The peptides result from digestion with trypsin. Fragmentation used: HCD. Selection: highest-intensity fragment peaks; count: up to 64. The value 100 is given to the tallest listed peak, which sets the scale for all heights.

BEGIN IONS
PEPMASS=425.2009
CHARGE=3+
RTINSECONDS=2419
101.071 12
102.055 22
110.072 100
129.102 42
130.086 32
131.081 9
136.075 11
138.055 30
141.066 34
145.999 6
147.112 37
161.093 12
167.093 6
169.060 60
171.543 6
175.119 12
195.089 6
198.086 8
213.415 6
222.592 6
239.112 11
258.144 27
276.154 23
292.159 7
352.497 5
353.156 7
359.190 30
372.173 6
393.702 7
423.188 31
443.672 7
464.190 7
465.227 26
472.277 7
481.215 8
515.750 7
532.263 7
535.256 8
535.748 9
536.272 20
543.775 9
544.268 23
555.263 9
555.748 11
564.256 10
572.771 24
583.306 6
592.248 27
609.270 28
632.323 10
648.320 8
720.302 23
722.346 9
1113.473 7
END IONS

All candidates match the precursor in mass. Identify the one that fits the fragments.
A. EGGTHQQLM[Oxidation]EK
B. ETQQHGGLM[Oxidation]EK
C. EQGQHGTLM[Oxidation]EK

A
Matched b and y ions stand at 7 for A, 5 for B and 5 for C.

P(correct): 99%
Peak annotations: {"y1": 147.112, "y2": 276.154, "y3": 423.188, "y4": 536.272, "y7²⁺": 465.227, "y8²⁺": 515.750, "y10²⁺": 572.771, "y1-H2O": 129.102, "y1-NH3": 130.086, "y2-H2O": 258.144, "y3-CH4SO": 359.190, "y4-CH4SO": 472.277, "y9-H2O²⁺": 535.256, "y9-NH3²⁺": 535.748, "y10-NH3²⁺": 564.256, "b2-H2O": 169.060, "b5-H2O": 464.190, "b6-H2O": 592.248, "b7-H2O": 720.302, "a1": 102.055, "int. TH": 239.112, "int. GGTH": 353.156, "Imm-Q": 101.071, "Imm-H": 110.072}